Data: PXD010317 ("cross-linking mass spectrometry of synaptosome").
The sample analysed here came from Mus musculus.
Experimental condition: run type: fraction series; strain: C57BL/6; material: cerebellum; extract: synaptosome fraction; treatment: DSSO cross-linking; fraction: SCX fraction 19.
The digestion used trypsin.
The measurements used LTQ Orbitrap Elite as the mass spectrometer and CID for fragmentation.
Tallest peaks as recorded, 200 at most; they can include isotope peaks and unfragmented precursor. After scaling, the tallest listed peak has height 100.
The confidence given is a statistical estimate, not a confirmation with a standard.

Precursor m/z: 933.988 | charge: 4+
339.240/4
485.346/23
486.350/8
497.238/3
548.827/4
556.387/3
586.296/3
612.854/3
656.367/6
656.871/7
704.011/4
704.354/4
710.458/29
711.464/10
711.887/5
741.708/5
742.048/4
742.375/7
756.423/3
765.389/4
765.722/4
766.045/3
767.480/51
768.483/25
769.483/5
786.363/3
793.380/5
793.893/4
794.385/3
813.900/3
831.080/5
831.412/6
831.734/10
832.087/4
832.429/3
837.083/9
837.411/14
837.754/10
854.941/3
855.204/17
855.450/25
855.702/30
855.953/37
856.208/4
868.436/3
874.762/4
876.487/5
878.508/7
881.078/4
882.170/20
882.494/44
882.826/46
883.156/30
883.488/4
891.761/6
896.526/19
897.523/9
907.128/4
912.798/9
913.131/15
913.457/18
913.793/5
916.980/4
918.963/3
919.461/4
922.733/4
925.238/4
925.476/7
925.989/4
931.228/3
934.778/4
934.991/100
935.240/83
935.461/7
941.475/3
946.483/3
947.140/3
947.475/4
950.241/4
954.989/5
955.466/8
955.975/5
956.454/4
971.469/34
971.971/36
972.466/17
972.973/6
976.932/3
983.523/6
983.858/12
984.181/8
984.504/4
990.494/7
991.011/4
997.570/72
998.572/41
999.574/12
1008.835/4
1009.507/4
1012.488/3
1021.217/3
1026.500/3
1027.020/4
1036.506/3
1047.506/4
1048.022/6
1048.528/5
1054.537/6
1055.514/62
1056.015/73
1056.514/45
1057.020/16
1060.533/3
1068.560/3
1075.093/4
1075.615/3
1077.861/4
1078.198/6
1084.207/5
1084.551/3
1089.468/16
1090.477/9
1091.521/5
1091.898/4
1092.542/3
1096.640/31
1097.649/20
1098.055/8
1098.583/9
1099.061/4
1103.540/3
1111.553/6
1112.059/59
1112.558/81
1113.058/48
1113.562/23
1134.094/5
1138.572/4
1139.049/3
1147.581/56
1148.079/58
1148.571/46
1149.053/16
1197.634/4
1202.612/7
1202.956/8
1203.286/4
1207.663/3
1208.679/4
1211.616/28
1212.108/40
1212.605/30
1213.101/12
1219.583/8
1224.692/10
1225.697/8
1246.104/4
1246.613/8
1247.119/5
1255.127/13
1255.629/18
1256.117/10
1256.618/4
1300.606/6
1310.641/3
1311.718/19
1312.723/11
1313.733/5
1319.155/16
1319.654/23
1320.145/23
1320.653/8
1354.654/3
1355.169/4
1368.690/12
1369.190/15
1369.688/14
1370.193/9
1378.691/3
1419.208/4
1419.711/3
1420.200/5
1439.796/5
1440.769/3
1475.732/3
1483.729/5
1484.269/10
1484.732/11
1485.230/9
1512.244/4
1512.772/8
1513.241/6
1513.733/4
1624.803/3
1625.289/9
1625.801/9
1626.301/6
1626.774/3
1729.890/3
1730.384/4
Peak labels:
* 339.240 = int PIK
* 485.346 = y4+
* 486.350 = y4+ isotope
* 497.238 = b6-H2O+
* 548.827 = y11++
* 556.387 = y5+
* 586.296 = b7+
* 612.854 = y12++
* 656.367 = y13++
* 656.871 = y13++ isotope
* 704.011 = b22+++
* 710.458 = y7+
* 711.464 = y7+ isotope
* 711.887 = y14-NH3++
* 741.708 = b23+++
* 742.048 = b23+++ isotope
* 765.389 = b24+++
* 765.722 = b24+++ isotope
* 767.480 = y8+
* 768.483 = y8+ isotope
* 769.483 = y8+ 2nd isotope
* 786.363 = b9+
* 793.380 = b16++
* 837.083 = b26+++
* 837.411 = b26+++ isotope
* 855.204 = y35++++
* 855.450 = y35++++ isotope
* 855.702 = y35++++ 2nd isotope
* 855.953 = y35++++ 3rd isotope
* 878.508 = y9-H2O+
* 882.170 = y26+++
* 896.526 = y9+
* 897.523 = y9+ isotope
* 912.798 = b28+++
* 913.131 = b28+++ isotope
* 946.483 = b29+++
* 971.469 = b20++
* 971.971 = b20++ isotope
* 972.466 = b20++ 2nd isotope
* 972.973 = b20++ 3rd isotope
* 997.570 = y10+
* 998.572 = y10+ isotope
* 999.574 = y10+ 2nd isotope
* 1055.514 = b22++
* 1056.015 = b22++ isotope
* 1056.514 = b22++ 2nd isotope
* 1057.020 = b22++ 3rd isotope
* 1089.468 = b12+
* 1090.477 = b12+ isotope
* 1096.640 = y11+
* 1097.649 = y11+ isotope
* 1103.540 = b23-NH3++
* 1112.059 = b23++
* 1112.558 = b23++ isotope
* 1113.058 = b23++ 2nd isotope
* 1113.562 = b23++ 3rd isotope
* 1138.572 = b24-H2O++
* 1139.049 = b24-NH3++
* 1147.581 = b24++
* 1148.079 = b24++ isotope
* 1148.571 = b24++ 2nd isotope
* 1202.612 = b25-H2O++
* 1207.663 = y12-NH3+
* 1211.616 = b25++
* 1212.108 = b25++ isotope
* 1212.605 = b25++ 2nd isotope
* 1213.101 = b25++ 3rd isotope
* 1224.692 = y12+
* 1225.697 = y12+ isotope
* 1246.104 = b26-H2O++
* 1246.613 = b26-NH3++
* 1247.119 = b26-NH3++ isotope
* 1255.127 = b26++
* 1255.629 = b26++ isotope
* 1310.641 = b27-NH3++
* 1311.718 = y13+
* 1312.723 = y13+ isotope
* 1313.733 = y13+ 2nd isotope
* 1319.155 = b27++
* 1319.654 = b27++ isotope
* 1320.145 = b27++ 2nd isotope
* 1320.653 = b27++ 3rd isotope
* 1368.690 = b28++
* 1369.190 = b28++ isotope
* 1369.688 = b28++ 2nd isotope
* 1370.193 = b28++ 3rd isotope
* 1419.208 = b29++
* 1419.711 = b29++ isotope
* 1420.200 = b29++ 2nd isotope
* 1439.796 = y14+
* 1483.729 = b30++
* 1512.244 = b31++
* 1624.803 = b34++
* 1729.890 = b36++
* 1730.384 = b36++ isotope
Sequence: SLDGAAAAESTDRSPRPTSAPAIAQSQVTEGPGAPIKK
Assignment confidence: 90%
Molecular formula: C157H262N48O57
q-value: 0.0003
Protein match: Protein 4.1 (Epb41, P48193)
Location: 543-580
Protein's organism: Mus musculus
Neutral mass: 3731.923 Da
Residues the ladder does not order: S1-D3, G4-A7, A8-E9, S10-D12, R13-R16, P17-A20, P21-A22, P32-G33, P35-I36